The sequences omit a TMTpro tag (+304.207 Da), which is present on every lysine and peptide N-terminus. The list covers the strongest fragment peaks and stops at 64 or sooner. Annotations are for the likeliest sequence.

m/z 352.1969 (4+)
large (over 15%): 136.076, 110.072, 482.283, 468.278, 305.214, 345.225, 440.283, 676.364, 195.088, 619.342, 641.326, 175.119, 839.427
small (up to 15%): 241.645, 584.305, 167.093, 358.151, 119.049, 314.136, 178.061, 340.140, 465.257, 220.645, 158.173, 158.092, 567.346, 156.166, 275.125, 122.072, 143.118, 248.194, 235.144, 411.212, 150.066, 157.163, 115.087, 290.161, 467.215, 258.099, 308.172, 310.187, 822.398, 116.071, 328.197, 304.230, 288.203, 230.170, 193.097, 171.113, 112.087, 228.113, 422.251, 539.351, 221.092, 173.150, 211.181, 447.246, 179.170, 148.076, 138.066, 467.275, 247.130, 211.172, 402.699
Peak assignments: {"y1 +R": 175.119, "y2 +I": 288.203, "y3 +G": 345.225, "y4 +H": 482.283, "y4²⁺": 241.645, "y5 +H": 619.342, "y6 +G": 676.364, "y7 +Y": 839.427, "b1 +Y": 468.278, "b2 +V": 567.346, "y1-NH3": 158.092, "y3-NH3": 328.197, "y4-NH3": 465.257, "y7-NH3": 822.398, "a1": 440.283, "a2": 539.351, "int GI-CO": 143.118, "int GH-CO": 167.093, "int GI": 171.113, "int YG-CO": 193.097, "int GH": 195.088, "int YG": 221.092, "int HH-CO": 247.130, "int HH": 275.125, "int HGI": 308.172, "int YGH": 358.151, "imm. H": 110.072, "imm. R-NH3": 112.087, "imm. Y": 136.076, "whole tag": 305.214}
Leading candidate: YVYGHHGIR (0.99)
PTMs: only the fixed ones
Formula: C59[13C]7H97N17[15N]2O15
Calculated mass: 1404.7587 Da
Bond coverage: 8 of 8
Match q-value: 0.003
Protein match: Solute carrier family 25 member 16 (SLC25A16, P16260)
Protein positions: 289-297
Organism: Homo sapiens
Neutral mass: 1404.758 Da
Order not shown by the fragments: none

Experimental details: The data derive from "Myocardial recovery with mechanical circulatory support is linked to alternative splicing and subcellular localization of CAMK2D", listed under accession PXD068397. Taxonomy: Homo sapiens. Enzyme: trypsin. These spectra were measured on Q Exactive HF-X. Fragment peaks have been charge-reduced to 1+ wherever their charge could be determined.